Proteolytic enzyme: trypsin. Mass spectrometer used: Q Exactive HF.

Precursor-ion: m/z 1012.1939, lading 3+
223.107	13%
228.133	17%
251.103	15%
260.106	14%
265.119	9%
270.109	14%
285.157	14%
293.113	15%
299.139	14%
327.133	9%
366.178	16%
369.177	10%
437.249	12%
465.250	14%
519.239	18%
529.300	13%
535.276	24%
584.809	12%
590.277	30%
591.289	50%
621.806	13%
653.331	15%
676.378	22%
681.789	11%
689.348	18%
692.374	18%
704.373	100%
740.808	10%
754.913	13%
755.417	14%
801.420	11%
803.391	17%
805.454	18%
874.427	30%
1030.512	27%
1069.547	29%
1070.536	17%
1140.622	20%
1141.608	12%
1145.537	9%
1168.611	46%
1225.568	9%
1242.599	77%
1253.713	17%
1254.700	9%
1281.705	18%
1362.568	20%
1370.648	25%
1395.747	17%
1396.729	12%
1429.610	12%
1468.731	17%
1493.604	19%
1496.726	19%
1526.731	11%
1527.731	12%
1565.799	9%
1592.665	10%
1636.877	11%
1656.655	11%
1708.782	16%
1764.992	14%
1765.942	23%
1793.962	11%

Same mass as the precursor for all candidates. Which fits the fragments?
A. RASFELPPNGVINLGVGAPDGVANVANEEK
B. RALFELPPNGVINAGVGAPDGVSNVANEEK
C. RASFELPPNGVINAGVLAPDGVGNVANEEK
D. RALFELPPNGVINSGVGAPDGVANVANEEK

A: RASFELPPNGVINLGVGAPDGVANVANEEK. b and y ions with a match: 21 for A, 4 for B, 13 for C and 12 for D.

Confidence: 99%
Peak annotations: b(6) (704.373); y(12) (1242.599); b(5) (591.289); b(11) (1168.611); y(8) (874.427); y(5) (590.277); b(10) (1069.547); y(10) (1030.512); y(14) (1370.648); b(10) 2+ (535.276); a(6) (676.378); a(11) (1140.622); y(6) (689.348); b(12) (1281.705); y(4) (519.239); y(7) (803.391); internal IN (228.133); b(13) (1395.747); internal PPNG (366.178); b(14) 2+ M+1 (755.417); internal PDG (270.109); internal NLG (285.157); y(12) 2+ (621.806); b(14) 2+ (754.913); b(11) 2+ (584.809); y(16) M+1 (1527.731); y(16) (1526.731); b(7) (801.420); internal PDGV (369.177); y(11) (1145.537); y(12)-NH3 (1225.568)